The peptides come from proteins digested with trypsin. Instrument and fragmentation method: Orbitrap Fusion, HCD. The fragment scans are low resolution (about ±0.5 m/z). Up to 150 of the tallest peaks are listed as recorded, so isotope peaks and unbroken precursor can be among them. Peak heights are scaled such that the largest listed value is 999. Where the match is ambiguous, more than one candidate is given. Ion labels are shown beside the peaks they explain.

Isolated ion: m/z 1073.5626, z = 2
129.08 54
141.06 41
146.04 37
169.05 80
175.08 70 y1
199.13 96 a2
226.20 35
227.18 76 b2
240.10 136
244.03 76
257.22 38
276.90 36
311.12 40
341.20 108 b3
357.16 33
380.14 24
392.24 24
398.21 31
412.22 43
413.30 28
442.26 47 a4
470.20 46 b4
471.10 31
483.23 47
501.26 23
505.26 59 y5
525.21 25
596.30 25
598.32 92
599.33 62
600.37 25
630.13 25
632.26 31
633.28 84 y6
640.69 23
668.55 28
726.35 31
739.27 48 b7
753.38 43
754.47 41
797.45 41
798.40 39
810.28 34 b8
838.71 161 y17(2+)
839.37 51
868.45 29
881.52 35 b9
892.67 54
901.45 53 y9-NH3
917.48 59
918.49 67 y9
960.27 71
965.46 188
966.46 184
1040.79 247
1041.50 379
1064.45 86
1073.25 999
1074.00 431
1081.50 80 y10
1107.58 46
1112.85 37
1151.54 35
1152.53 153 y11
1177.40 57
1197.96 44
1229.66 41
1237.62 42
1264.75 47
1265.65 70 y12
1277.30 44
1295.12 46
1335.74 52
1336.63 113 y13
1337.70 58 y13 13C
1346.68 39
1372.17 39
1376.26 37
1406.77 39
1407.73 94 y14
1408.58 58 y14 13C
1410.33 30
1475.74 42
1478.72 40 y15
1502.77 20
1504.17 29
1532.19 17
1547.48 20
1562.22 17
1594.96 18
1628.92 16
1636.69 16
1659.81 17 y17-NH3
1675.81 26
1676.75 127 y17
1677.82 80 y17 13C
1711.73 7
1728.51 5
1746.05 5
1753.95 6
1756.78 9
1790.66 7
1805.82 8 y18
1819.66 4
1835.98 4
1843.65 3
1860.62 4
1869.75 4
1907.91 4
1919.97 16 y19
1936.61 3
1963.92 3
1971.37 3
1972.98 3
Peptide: IINEPTAAALAYGLDKGTGN(+0.98)R - very likely, 95%
Theoretical neutral mass: 2145.1066 Da
Precursor error: +1.9 ppm
Precursor neutral mass: 2145.111 Da
Stretches of unproven order: P5-T6, G13-D15, G17-N20